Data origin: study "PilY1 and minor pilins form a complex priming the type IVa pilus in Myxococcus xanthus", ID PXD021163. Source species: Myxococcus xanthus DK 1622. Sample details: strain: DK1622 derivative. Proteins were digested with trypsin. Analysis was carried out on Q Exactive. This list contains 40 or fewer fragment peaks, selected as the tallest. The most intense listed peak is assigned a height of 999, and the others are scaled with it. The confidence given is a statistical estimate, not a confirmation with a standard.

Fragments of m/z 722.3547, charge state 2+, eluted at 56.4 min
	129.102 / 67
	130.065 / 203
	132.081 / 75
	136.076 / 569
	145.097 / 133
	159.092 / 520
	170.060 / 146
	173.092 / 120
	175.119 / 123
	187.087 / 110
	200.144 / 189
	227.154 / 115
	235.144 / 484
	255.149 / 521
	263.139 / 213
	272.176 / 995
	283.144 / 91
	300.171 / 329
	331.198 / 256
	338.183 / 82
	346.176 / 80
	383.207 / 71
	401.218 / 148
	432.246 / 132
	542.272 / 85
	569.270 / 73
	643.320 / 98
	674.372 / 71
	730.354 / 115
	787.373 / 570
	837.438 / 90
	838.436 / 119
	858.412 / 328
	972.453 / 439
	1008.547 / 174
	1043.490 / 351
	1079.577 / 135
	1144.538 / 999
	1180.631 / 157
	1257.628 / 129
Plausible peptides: {"WLTANAGSTGFYR": "99%"}
PTMs: none | Molecular formula: C66H94N18O19 | Monoisotopic mass: 1442.6943 Da | Cleavages seen: 11 of 12 | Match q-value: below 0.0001 | Protein: Aminopeptidase (MXAN_6822, Q1CXD4) | Order not shown by the fragments: G10-F11
Peak identities:
	129.102 / 67 (?)
	130.065 / 203 (?)
	132.081 / 75 (?)
	136.076 / 569 (imm Y)
	145.097 / 133 (int TA-CO)
	159.092 / 520 (imm W)
	170.060 / 146 (?)
	173.092 / 120 (int TA)
	175.119 / 123 (y(1))
	187.087 / 110 (?)
	200.144 / 189 (?)
	227.154 / 115 (?)
	235.144 / 484 (?)
	255.149 / 521 (?)
	263.139 / 213 (?)
	272.176 / 995 (a(2))
	283.144 / 91 (?)
	300.171 / 329 (b(2))
	331.198 / 256 (?)
	338.183 / 82 (y(2))
	346.176 / 80 (?)
	383.207 / 71 (b(3)-H2O)
	401.218 / 148 (b(3))
	432.246 / 132 (?)
	542.272 / 85 (y(4))
	569.270 / 73 (b(5)-NH3)
	643.320 / 98 (y(5))
	674.372 / 71 (?)
	730.354 / 115 (y(6))
	787.373 / 570 (y(7))
	837.438 / 90 (?)
	838.436 / 119 (?)
	858.412 / 328 (y(8))
	972.453 / 439 (y(9))
	1008.547 / 174 (?)
	1043.490 / 351 (y(10))
	1079.577 / 135 (?)
	1144.538 / 999 (y(11))
	1180.631 / 157 (?)
	1257.628 / 129 (y(12))
Another precursor seems to contribute: VYTAGLYLETPSK, 2+, precursor 721.38. Ions: b(2) 263.139, y(3) 331.198, y(4) 432.246, y(6) 674.372, y(7) 837.438